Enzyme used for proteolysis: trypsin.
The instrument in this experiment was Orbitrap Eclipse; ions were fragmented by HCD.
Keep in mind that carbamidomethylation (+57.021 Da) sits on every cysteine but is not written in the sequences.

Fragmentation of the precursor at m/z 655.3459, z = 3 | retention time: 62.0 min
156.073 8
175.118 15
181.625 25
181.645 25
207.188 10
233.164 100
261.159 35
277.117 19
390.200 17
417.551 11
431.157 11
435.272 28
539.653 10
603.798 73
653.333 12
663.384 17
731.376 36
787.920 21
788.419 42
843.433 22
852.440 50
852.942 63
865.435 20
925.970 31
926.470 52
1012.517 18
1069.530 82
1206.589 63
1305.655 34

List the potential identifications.
IFEIGVVHGFSDLDFLR
Estimated probability: 99%

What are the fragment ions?
175.118 y1, 233.164 a2, 261.159 b2, 277.117 internal-FE, 390.200 b3, 435.272 y3, 603.798 y10++, 653.333 y11++, 663.384 y5, 731.376 y13++, 787.920 y14++, 843.433 y15-H2O++, 852.440 y15++, 852.942 y15++ isotope, 865.435 y7, 925.970 y16++, 926.470 y16++ isotope, 1012.517 y8, 1069.530 y9, 1206.589 y10, 1305.655 y11

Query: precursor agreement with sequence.
Since the calculated m/z is 655.3474, the error works out to -2.3 ppm.